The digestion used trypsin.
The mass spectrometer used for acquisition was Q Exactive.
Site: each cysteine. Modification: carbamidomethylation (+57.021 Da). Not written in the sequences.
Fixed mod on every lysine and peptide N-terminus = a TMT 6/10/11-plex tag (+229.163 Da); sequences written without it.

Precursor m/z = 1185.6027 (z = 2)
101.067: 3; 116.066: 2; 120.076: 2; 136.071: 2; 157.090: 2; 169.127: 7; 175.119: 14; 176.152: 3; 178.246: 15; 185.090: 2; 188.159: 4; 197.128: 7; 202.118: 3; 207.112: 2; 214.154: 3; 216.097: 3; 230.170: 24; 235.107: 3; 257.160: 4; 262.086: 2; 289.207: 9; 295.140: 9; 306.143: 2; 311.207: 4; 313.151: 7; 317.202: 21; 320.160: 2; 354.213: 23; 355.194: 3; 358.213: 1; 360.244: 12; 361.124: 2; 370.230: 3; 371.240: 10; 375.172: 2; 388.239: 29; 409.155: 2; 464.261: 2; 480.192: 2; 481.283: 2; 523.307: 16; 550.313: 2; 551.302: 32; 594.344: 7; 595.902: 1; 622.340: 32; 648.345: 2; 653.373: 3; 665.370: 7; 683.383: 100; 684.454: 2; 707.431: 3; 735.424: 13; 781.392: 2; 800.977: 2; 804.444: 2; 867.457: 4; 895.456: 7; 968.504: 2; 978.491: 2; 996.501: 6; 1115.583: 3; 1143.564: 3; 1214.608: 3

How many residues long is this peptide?
Peptide length = 20 residues.

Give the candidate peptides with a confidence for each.
SAYALCTFALSTGDPSQPVR - very strong, 99%

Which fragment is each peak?
683.383 (y6) | 551.302 (b3) | 622.340 (b4) | 388.239 (b2) | 230.170 (tag ion) | 354.213 (y3-NH3) | 317.202 (b1) | 523.307 (a3) | 175.119 (y1) | 735.424 (b5) | 360.244 (a2) | 371.240 (y3) | 295.140 (int PSQ-H2O) | 289.207 (a1) | 197.128 (int PV) | 313.151 (int PSQ) | 594.344 (a4) | 665.370 (y6-H2O) | 895.456 (b6) | 996.501 (b7) | 257.160 (y2-NH3) | 867.457 (a6) | 1214.608 (b9) | 1143.564 (b8) | 707.431 (a5) | 235.107 (int AY) | 370.230 (b2-H2O) | 216.097 (int SQ) | 320.160 (int TFA) | 185.090 (int PS) | 978.491 (b7-H2O) | 306.143 (int AYA) | 480.192 (int CTFA) | 968.504 (a7) | 409.155 (int CTF) | 375.172 (int LCT) | 262.086 (int CT) | 207.112 (int AY-CO)